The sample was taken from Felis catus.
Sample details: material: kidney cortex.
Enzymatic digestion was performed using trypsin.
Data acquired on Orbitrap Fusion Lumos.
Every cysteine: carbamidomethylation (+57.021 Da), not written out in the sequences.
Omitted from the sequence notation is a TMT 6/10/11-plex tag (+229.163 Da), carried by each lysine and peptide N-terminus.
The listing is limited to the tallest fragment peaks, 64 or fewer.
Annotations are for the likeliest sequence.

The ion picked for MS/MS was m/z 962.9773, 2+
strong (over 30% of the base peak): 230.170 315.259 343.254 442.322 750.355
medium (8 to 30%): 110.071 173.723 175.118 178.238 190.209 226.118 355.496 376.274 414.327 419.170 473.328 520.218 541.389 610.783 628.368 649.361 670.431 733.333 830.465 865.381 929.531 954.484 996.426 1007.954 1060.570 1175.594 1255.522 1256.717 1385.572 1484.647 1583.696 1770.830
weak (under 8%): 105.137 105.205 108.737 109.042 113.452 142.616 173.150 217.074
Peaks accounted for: y1 +R = 175.118 | y6 = 750.355 | y7 +N(+0.98) = 865.381 | y8 +M = 996.426 | y10 +CV = 1255.522 | b1 +L = 343.254 | b2 +V = 442.322 | b3 +V = 541.389 | b4 +E = 670.431 | b5 +C = 830.465 | b6 +V = 929.531 | b7 +M = 1060.570 | b8 +N(+0.98) = 1175.594 | y3-NH3 = 419.170 | y4-NH3 = 520.218 | y6-NH3 = 733.333 | a1 = 315.259 | a2 = 414.327 | tag ion = 230.170
ID: LVVECVMN(+0.98)NVTCTR
ID confidence: firm
Mods: deamidation on N8
Theoretical neutral mass: 1923.9419 Da
Error: -1.0 ppm
Bonds covered: 9 of 13
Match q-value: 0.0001
Precursor neutral mass: 1923.940 Da
Order not shown by the fragments: N9-T13